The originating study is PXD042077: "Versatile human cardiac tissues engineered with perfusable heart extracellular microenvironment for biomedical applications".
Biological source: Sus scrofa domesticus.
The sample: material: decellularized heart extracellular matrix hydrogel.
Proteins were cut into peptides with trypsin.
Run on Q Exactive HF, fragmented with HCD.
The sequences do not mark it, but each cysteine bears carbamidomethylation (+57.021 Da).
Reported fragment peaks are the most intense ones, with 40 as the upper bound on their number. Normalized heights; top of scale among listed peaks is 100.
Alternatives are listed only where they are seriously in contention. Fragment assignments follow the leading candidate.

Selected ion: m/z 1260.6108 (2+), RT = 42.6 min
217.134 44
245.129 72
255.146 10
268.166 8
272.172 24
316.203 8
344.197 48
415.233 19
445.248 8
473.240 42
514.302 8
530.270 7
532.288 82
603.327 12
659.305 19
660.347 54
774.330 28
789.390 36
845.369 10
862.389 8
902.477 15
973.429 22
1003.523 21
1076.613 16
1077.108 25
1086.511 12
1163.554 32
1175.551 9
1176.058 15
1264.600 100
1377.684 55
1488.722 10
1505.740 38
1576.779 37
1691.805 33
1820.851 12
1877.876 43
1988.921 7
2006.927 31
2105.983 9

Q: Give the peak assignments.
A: 272.172 y2 +PR | 532.288 y4 +PY | 603.327 y5 +A | 660.347 y6 +G | 789.390 y7 +E | 902.477 y8 +I | 1003.523 y9 +T | 1163.554 y10 +C | 1264.600 y11 +T | 1377.684 y12 +I | 1505.740 y13 +Q | 1576.779 y14 +A | 1691.805 y15 +D | 1820.851 y16 +E | 1877.876 y17 +G | 2006.927 y18 +E | 2105.983 y19 +V | 1175.551 y21++ +PF | 268.166 b3 +AVP | 415.233 b4 +F | 514.302 b5 +V | 1988.921 b19 | 255.146 y2-NH3 | 1488.722 y13-NH3 | 217.134 int PF-CO | 245.129 int PF | 344.197 int VPF | 473.240 int PFVE | 659.305 int PFVEGE | 1176.058 y21++ iso1

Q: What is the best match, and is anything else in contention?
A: AVPFVEGEDAQITCTIEGAPYPR
Est. probability: 0.99

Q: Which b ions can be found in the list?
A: b3, b4, b5 and b19.